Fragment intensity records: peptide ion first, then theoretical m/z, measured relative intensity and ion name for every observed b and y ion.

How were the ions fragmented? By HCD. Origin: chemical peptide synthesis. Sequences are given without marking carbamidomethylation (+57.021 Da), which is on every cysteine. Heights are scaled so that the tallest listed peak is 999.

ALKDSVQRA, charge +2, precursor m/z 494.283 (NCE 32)
803.437 Th / 519 y7
675.342 Th / 999 y6
560.315 Th / 410 y5
473.283 Th / 70 y4
458.764 Th / 240 y8++
449.759 Th / 30 b8++
428.250 Th / 70 b4
402.222 Th / 639 y7++
374.215 Th / 110 y3
246.156 Th / 20 y2
185.128 Th / 90 b2

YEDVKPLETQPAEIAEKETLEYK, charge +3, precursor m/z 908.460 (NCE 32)
1520.784 Th / 677 y13
1500.722 Th / 81 b13
1423.731 Th / 64 y12
1352.694 Th / 210 y11
1223.652 Th / 258 y10
1216.134 Th / 64 y21++
1207.602 Th / 129 b21++
1203.589 Th / 403 b10
1110.568 Th / 467 y9
1109.086 Th / 210 y19++
1086.539 Th / 48 b19++
1075.531 Th / 129 b9
1045.039 Th / 967 y18++
1039.531 Th / 258 y8
1036.015 Th / 113 b18++
996.512 Th / 64 y17++
974.483 Th / 177 b8
939.970 Th / 48 y16++
910.488 Th / 226 y7
875.449 Th / 81 y15++
845.440 Th / 64 b7
782.393 Th / 129 y6
760.896 Th / 483 y13++
750.864 Th / 64 b13++
732.356 Th / 64 b6
676.851 Th / 64 y11++
653.350 Th / 161 y5
635.304 Th / 64 b5
612.330 Th / 161 y10++
602.298 Th / 81 b10++
555.787 Th / 97 y9++
507.209 Th / 258 b4
455.748 Th / 48 y7++
439.219 Th / 81 y3
408.140 Th / 999 b3
310.176 Th / 467 y2
293.113 Th / 403 b2
147.113 Th / 161 y1

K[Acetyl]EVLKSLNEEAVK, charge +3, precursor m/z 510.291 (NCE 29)
1283.684 Th / 40 b11
1017.557 Th / 190 y9
889.463 Th / 470 y8
840.519 Th / 50 b7
802.430 Th / 160 y7
727.435 Th / 110 b6
689.346 Th / 529 y6
679.880 Th / 699 y12++
642.346 Th / 120 b11++
615.359 Th / 999 y11++
606.827 Th / 250 b10++
575.304 Th / 220 y5
565.824 Th / 330 y10++
542.306 Th / 80 b9++
512.308 Th / 160 b4
509.282 Th / 430 y9++
477.785 Th / 50 b8++
446.261 Th / 150 y4
420.763 Th / 40 b7++
399.224 Th / 330 b3
364.221 Th / 90 b6++
317.218 Th / 230 y3
300.155 Th / 380 b2
246.181 Th / 110 y2
147.113 Th / 380 y1

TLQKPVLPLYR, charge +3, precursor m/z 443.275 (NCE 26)
857.524 Th / 180 y7
780.498 Th / 100 b7
667.414 Th / 280 b6
661.403 Th / 40 y5
613.885 Th / 10 y10++
557.343 Th / 30 y9++
548.319 Th / 999 y4
493.313 Th / 30 y8++
451.266 Th / 110 y3
429.266 Th / 30 y7++
390.753 Th / 20 b7++
343.198 Th / 30 b3
338.182 Th / 70 y2
334.211 Th / 30 b6++
331.205 Th / 20 y5++
274.663 Th / 450 y4++
215.139 Th / 140 b2
175.119 Th / 20 y1

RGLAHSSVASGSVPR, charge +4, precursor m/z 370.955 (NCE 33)
879.480 Th / 10 b9
808.442 Th / 30 b8
709.374 Th / 80 b7
622.342 Th / 30 b6
602.326 Th / 100 y6
535.310 Th / 150 b5
515.294 Th / 190 y5
512.270 Th / 20 b11++
483.759 Th / 20 b10++
458.272 Th / 180 y4
440.243 Th / 120 b9++
404.725 Th / 130 b8++
398.251 Th / 290 b4
386.719 Th / 20 y8++
371.240 Th / 270 y3
355.191 Th / 500 b7++
337.185 Th / 310 y7++
327.214 Th / 40 b3
311.675 Th / 320 b6++
272.172 Th / 999 y2
268.159 Th / 370 b5++
214.130 Th / 20 b2
186.124 Th / 10 y3++
175.119 Th / 430 y1
136.589 Th / 50 y2++

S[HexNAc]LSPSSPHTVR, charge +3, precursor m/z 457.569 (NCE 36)
967.496 Th / 999 y9
880.464 Th / 869 y8
783.411 Th / 589 y7
696.379 Th / 370 y6
609.347 Th / 719 y5
512.294 Th / 70 y4
484.251 Th / 130 y9++
440.735 Th / 490 y8++
375.235 Th / 80 y3
348.693 Th / 70 y6++
305.177 Th / 140 y5++
274.187 Th / 40 y2
256.651 Th / 130 y4++
175.119 Th / 250 y1

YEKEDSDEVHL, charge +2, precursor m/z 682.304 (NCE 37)
1200.538 Th / 30 y10
1095.448 Th / 90 b9
1071.495 Th / 160 y9
996.379 Th / 70 b8
943.400 Th / 210 y8
867.337 Th / 40 b7
814.358 Th / 150 y7
699.331 Th / 120 y6
665.278 Th / 60 b5
600.773 Th / 50 y10++
550.251 Th / 100 b4
536.251 Th / 110 y9++
497.272 Th / 60 y4
368.229 Th / 100 y3
293.113 Th / 80 b2
269.161 Th / 999 y2
132.102 Th / 20 y1

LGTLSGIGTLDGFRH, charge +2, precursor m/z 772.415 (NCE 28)
1388.753 Th / 79 b14
1272.670 Th / 53 y12
1159.585 Th / 579 y11
1072.553 Th / 473 y10
1028.562 Th / 53 b11
1015.532 Th / 184 y9
902.448 Th / 999 y8
845.426 Th / 158 y7
744.379 Th / 158 y6
715.873 Th / 131 y14++
694.880 Th / 26 b14++
687.362 Th / 158 y13++
642.382 Th / 105 b7
636.838 Th / 184 y12++
631.295 Th / 184 y5
580.296 Th / 158 y11++
536.780 Th / 53 y10++
529.298 Th / 158 b6
516.268 Th / 394 y4
472.277 Th / 79 b5
385.245 Th / 53 b4
312.178 Th / 105 y2
272.160 Th / 394 b3
171.113 Th / 53 b2
156.077 Th / 210 y1

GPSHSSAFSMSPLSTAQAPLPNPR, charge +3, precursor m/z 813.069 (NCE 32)
1373.615 Th / 10 b14
1361.754 Th / 50 y13
1286.583 Th / 40 b13
1264.701 Th / 30 y12
1151.617 Th / 130 y11
1076.447 Th / 210 b11
1064.585 Th / 100 y10
989.415 Th / 70 b10
963.537 Th / 150 y9
892.500 Th / 320 y8
858.374 Th / 60 b9
773.354 Th / 10 b16++
771.342 Th / 80 b8
764.441 Th / 320 y7
693.404 Th / 999 y6
643.795 Th / 20 b13++
624.274 Th / 40 b7
596.352 Th / 40 y5
587.253 Th / 50 b12++
553.237 Th / 20 b6
538.727 Th / 30 b11++
483.267 Th / 280 y4
386.215 Th / 10 y3
379.172 Th / 20 b4
347.206 Th / 30 y6++
272.172 Th / 100 y2
242.114 Th / 20 b3
175.119 Th / 20 y1
155.081 Th / 10 b2

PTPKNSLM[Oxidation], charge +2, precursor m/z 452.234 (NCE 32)
806.408 Th / 150 y7
738.414 Th / 30 b7
705.360 Th / 999 y6
625.330 Th / 30 b6
608.307 Th / 130 y5
480.212 Th / 80 y4
424.255 Th / 10 b4
403.707 Th / 20 y7++
366.169 Th / 20 y3
353.184 Th / 170 y6++
279.137 Th / 90 y2
199.108 Th / 440 b2
166.053 Th / 569 y1